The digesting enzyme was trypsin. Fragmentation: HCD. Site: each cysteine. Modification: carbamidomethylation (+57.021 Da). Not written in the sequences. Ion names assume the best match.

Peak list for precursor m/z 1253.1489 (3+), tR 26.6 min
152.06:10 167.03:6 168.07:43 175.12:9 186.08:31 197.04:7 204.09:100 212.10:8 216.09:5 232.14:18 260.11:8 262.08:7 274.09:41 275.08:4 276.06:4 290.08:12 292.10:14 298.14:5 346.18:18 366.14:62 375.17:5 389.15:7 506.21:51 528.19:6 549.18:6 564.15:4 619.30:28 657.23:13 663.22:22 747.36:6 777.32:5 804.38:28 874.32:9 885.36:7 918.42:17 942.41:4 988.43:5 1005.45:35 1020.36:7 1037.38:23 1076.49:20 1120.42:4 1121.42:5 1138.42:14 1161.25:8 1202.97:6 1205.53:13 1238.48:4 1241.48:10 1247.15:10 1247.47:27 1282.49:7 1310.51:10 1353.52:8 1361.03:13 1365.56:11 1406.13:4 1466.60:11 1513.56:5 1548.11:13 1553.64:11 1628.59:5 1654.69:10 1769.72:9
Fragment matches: y1 175.12; int. NP 212.10; y2 232.14; b2 260.11; int. TC 262.08; int. CN 275.08; int. CD 276.06; int. CE 290.08; y3 346.18; int. PNY 375.17; b3 389.15; y4 506.21; b4 549.18; int. CECN 564.15; y5 619.30; b5 663.22; y6 747.36; y14^2 777.32; y7 804.38; b7 874.32; y16^2 885.36; y8 918.42; y9-17 988.43; y9 1005.45; b8-17 1020.36; b8 1037.38; y10 1076.49; b9-18 1120.42; b9-18+i 1121.42; b9 1138.42; y21^2 1202.97; y11 1205.53; y22^2 1238.48; parent-18^3 1247.15; parent-17^3 1247.47; y24^2 1310.51; b12 1353.52; y25^2 1361.03; y12 1365.56; y13 1466.60; b13 1513.56; y28^2 1548.11; y14 1553.64; y15 1654.69; y16 1769.72
Possible sequences:
* VCECNPNYTGSACDCSLDTSTCEASNGQICNGR: 0.99
PTMs: only the fixed ones; Bonds covered: 26 of 32; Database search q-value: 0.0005; Measured neutral mass: 3756.425 Da